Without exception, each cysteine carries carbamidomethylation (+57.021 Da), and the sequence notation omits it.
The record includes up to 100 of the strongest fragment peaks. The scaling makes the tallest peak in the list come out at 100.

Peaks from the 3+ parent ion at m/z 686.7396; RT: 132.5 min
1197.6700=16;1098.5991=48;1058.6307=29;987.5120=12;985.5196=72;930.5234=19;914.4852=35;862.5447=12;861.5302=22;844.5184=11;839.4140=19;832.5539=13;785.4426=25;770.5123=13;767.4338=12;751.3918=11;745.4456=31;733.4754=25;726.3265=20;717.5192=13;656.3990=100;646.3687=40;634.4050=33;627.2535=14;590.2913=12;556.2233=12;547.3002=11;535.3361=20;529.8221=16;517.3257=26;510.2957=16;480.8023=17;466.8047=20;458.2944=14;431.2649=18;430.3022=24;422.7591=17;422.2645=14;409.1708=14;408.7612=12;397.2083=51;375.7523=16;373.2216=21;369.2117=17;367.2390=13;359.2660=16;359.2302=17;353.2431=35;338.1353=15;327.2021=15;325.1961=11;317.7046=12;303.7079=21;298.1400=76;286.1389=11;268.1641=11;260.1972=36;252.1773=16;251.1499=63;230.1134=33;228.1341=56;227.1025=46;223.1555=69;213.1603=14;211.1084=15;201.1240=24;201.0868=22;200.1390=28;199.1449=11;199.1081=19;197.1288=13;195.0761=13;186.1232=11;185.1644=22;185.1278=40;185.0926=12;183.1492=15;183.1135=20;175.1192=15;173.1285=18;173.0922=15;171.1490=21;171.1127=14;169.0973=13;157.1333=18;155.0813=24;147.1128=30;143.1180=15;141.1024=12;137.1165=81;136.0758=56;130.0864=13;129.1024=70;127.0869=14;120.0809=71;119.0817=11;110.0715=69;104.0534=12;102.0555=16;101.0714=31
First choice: HIGKVVVQVLAEEPEAVLK
Assignment confidence: almost certain
Mods: none | Chemical formula: C94H160N24O27 | Precursor error: +4.1 ppm | Share of listed intensity explained: 45% | Cleavages seen: 14 of 18 | Protein match: Fatty acid synthase (FASN, P49327) | Location: 1848-1866 | Observed mass: 2057.197 Da
Ions assigned: 147.1128 [y1], 260.1972 [y2], 359.2660 [y3], 430.3022 [y4], 656.3990 [y6], 785.4426 [y7], 914.4852 [y8], 985.5196 [y9], 1098.5991 [y10], 1197.6700 [y11], 251.1499 [b2], 535.3361 [b5], 634.4050 [b6], 317.7046 [b6^2], 733.4754 [b7], 367.2390 [b7^2], 861.5302 [b8], 431.2649 [b8^2], 480.8023 [b9^2], 129.1024 [y1-H2O], 130.0864 [y1-NH3], 767.4338 [y7-H2O], 517.3257 [b5-H2O], 422.2645 [b8-H2O^2], 422.7591 [b8-NH3^2], 223.1555 [a2], 298.1400 [int PEA], 327.2021 [int VVQ], 397.2083 [int PEAV], 510.2957 [int PEAVL], 101.0714 [Imm-Q], 102.0555 [Imm-E], 110.0715 [Imm-H]

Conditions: The biological material was derived from Homo sapiens. Conditions of this sample: material: breast tumour tissue (FFPE) spiked with super-SILAC mix. Digested with trypsin. Fragmentation mode: HCD.